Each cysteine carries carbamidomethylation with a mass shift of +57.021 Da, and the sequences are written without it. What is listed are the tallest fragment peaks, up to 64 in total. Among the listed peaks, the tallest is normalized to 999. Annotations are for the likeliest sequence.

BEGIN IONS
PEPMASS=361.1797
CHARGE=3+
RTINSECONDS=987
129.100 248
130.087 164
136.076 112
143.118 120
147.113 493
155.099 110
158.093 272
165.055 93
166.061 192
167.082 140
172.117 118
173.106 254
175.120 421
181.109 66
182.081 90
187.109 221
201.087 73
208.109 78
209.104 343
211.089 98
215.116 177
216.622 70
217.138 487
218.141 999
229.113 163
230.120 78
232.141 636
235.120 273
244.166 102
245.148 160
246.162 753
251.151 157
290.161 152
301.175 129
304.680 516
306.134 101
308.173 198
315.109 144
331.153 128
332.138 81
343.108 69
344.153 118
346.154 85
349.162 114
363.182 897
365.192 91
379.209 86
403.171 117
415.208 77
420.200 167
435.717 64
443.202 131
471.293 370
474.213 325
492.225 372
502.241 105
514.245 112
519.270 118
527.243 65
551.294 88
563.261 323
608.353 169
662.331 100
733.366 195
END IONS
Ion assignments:
158.093,y1-NH3
175.120,y1
215.116,y2-NH3
232.141,y2
308.173,internal HAV
331.153,b3-H2O
332.138,b3-NH3
346.154,y3-NH3
349.162,b3
363.182,y3
379.209,internal HAVA
403.171,b4-NH3
420.200,b4
435.717,y8 2+
474.213,y4-H2O
492.225,y4
502.241,b5-NH3
519.270,b5
563.261,y5
662.331,y6
733.366,y7
Putative peptide: NPHAVAEMGR (99%)
Mods: none
Molecular formula: C44H72N16O14S
Precursor error: +3.5 ppm
Protein match: beta-N-acetylhexosaminidase (BruAb1_0891, Q57DM8)
Location: 147-156
Protein's organism: Brucella abortus
Precursor neutral mass: 1080.517 Da

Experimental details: The analysed material came from Brucella abortus. Sample conditions: strain: 104-M; material: cells. The digesting enzyme was trypsin. The peptides were measured on Q Exactive.